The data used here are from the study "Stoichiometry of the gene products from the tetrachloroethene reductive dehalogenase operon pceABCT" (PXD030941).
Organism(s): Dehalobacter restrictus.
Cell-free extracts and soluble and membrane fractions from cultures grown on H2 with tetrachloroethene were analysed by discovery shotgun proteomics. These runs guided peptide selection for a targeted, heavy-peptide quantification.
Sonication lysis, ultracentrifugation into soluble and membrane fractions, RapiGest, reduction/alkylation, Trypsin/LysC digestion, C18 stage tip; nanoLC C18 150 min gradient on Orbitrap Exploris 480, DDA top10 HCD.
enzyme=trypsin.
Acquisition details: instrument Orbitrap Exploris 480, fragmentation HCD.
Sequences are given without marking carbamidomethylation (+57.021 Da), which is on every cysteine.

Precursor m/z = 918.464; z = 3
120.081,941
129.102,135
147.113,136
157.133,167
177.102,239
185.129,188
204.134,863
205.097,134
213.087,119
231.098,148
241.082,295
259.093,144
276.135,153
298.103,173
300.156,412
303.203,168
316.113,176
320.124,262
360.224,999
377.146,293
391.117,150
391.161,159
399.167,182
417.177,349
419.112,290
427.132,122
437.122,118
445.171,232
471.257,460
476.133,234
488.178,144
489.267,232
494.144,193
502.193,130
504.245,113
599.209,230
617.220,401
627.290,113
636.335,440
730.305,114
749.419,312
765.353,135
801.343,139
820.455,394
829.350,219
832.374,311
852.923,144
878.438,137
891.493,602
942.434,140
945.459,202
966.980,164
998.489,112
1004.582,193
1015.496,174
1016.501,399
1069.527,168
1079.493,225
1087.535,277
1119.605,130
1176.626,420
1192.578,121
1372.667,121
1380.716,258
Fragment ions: y5 at 627.290 | y7 at 829.350 | y8 at 942.434 | y9 at 1079.493 | y10 at 1192.578 | y16++ at 852.923 | y18++ at 966.980 | b2 at 185.129 | b3 at 300.156 | b5 at 504.245 | y7-CH4SO at 765.353 | y8-CH4SO at 878.438 | y9-CH4SO at 1015.496 | a2 at 157.133 | internal FGA at 276.135 | internal DFG at 320.124 | internal ADFG at 391.161 | imm(F) at 120.081
Assignment: LADFGAFVDLGGIDGLLHISDM(ox)AFSR
How sure: very likely, 90%
Mods: oxidation on M22; Chemical formula: C124H189N31O38S; Theoretical neutral mass: 2752.3531 Da; Backbone bonds with an ion: 10 of 25; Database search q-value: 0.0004; Observed mass: 2752.370 Da; Stretches of unproven order: L1-A2, F4-G5, A6-V8, D9-L10, G11-L16, S20-D21, M22-R26